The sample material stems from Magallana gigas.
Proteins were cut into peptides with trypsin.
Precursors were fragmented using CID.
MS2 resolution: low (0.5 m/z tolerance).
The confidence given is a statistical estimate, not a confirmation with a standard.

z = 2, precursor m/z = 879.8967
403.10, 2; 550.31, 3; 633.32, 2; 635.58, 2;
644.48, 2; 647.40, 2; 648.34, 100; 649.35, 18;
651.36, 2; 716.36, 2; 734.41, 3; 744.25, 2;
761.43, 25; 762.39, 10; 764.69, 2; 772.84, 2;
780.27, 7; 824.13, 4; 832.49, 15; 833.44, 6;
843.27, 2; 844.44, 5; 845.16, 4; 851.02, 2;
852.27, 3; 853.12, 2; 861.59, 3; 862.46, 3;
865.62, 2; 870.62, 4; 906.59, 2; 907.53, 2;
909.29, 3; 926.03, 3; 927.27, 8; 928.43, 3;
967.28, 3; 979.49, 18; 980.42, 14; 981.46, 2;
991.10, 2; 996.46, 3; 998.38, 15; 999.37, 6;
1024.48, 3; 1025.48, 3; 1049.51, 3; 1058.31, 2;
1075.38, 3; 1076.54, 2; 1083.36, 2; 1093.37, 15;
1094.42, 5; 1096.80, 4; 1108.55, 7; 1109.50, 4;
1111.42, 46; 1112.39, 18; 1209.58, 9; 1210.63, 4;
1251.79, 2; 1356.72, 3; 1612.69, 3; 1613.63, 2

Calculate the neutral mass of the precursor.
1757.779 Da, calculated as (m/z − 1.00728) × 2.

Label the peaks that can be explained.
648.34 y5
1111.42 b10
761.43 y6
649.35 y5 isotope
979.49 y8
1112.39 b10 isotope
1093.37 b10-H2O
832.49 y7
998.38 b9
762.39 y6 isotope
1209.58 y10
927.27 b8
1108.55 y9
780.27 b7
833.44 y7 isotope
999.37 b9 isotope
1094.42 b10-H2O isotope
1109.50 y9 isotope
1210.63 y10 isotope
1612.69 b14
550.31 b5
909.29 b8-H2O
1356.72 y11
928.43 b8 isotope
651.36 b6
403.10 b4
1613.63 b14 isotope

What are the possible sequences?
DDGDFTEFALPEQFK (very strong)